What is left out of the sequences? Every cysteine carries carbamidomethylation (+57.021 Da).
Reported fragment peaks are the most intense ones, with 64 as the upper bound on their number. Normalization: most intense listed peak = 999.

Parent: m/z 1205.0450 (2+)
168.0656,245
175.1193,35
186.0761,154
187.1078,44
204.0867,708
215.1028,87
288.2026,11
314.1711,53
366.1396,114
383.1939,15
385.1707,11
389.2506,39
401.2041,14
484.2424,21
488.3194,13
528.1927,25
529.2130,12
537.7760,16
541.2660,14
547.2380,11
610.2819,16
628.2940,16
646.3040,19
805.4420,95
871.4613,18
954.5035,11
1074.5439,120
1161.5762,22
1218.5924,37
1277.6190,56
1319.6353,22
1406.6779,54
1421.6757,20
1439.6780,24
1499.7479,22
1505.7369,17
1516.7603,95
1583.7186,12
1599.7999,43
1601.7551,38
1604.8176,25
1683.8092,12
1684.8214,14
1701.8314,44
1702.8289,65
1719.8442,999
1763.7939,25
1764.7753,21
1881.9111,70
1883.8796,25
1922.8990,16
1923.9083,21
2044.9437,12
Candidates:
  DVVSTGSPGDN[+892.3172]VTIR (0.90)
Modifications: an N-glycan of composition HexNAc2Hex3 on N11
Elemental formula: C96H161N21O50
Precursor error: +2.2 ppm
Cleavages seen: 8 of 14
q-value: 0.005
Source protein: laccase (lac1, Q1W6B1)
Location: 444-458
Annotated peaks: 1719.84 [Y1]; 204.09 [ox HexNAc]; 168.07 [ox HexNAc-2H2O]; 186.08 [ox HexNAc-H2O]; 366.14 [ox HexHexNAc]; 1516.76 [Y0]; 215.10 [b2]; 314.17 [b3]; 187.11 [a2]; 389.25 [y3]; 175.12 [y1]; 528.19 [ox Hex2HexNAc]; 484.24 [b5-H2O]; 646.30 [b7]; 871.46 [y8]; 628.29 [b7-H2O]; 383.19 [b4-H2O]; 541.27 [b6-H2O]; 401.20 [b4]; 488.32 [y4]; 288.20 [y2]

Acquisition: The sample derives from Coriolopsis gallica. Culture supernatant proteins run briefly on SDS-PAGE as a single band, in-gel trypsin digestion, nano C18 LC with a 90 min gradient, Q Exactive HF data-dependent HCD MS/MS (top 20). Conditions of this sample: strain: CLBE55 (BRFM 3473); material: culture supernatant (secretome); medium: M7 medium with 300 µM CuSO4. The digestion used trypsin. Instrument = Q Exactive HF.